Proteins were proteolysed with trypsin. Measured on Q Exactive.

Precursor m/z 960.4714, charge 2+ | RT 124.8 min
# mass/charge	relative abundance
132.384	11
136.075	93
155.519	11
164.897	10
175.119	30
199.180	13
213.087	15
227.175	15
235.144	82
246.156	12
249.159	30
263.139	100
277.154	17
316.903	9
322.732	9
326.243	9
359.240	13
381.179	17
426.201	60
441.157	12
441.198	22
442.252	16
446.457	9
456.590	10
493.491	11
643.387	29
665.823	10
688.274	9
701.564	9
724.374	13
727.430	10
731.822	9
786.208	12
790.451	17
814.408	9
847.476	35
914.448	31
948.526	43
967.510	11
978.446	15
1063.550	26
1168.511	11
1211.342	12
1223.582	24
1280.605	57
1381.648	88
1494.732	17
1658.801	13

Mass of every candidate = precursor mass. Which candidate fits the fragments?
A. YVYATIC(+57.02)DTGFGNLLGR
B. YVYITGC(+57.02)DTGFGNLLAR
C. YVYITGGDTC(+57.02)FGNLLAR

B - YVYITGC(+57.02)DTGFGNLLAR. The number of matched b and y ions is 4 for A, 14 for B and 11 for C.

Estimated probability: 99%
Peak labels:
263.139,b2
136.075,Y immonium
1381.648,y13
235.144,a2
426.201,b3
1280.605,y12
948.526,y9
847.476,y8
249.159,internal-YI-CO
175.119,y1
643.387,y6
1063.550,y10
1223.582,y11
1494.732,y14
790.451,y7
277.154,internal-YI
227.175,internal-LL
359.240,y3
199.180,internal-LL-CO
246.156,y2